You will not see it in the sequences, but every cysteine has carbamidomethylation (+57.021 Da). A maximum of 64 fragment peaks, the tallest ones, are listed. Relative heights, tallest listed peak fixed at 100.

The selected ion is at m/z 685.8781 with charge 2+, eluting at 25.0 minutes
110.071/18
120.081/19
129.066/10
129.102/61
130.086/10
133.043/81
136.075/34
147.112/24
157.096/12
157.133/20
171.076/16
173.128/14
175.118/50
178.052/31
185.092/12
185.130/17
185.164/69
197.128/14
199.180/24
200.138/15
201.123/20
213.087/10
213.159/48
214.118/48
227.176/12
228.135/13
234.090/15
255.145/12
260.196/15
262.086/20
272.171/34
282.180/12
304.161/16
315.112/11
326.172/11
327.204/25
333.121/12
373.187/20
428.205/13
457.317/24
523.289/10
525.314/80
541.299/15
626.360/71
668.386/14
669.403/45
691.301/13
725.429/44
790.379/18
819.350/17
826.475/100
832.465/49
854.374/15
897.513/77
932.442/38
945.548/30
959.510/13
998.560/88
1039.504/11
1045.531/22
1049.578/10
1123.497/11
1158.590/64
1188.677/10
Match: VLCTATVTPGVPR (0.99)
Modified residues: only the fixed ones
Precursor error: +2.1 ppm
Explained intensity: 56%
Bond coverage: 9 of 12
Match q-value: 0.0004
Neutral mass: 1369.742 Da
Order taken from the database: V1-L2, P9-V11
Fragment ions:
- y8, 826.475
- y10, 998.560
- Imm-C(cam), 133.043
- y5, 525.314
- y9, 897.513
- y6, 626.360
- a2, 185.164
- y11, 1158.590
- int. GV-CO, 129.102
- y1, 175.118
- b2, 213.159
- y7, 725.429
- y2, 272.171
- int. CT, 262.086
- b3, 373.187
- int. TV, 201.123
- int. CT-CO, 234.090
- int. TV-CO, 173.128
- int. VP, 197.128
- int. GV, 157.096
- int. CTA, 333.121
- y2-NH3, 255.145
- int. CTA-H2O, 315.112

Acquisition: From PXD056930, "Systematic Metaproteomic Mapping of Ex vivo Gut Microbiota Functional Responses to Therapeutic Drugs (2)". Digestion: trypsin. Recorded with HCD fragmentation (instrument: Orbitrap Exploris 480).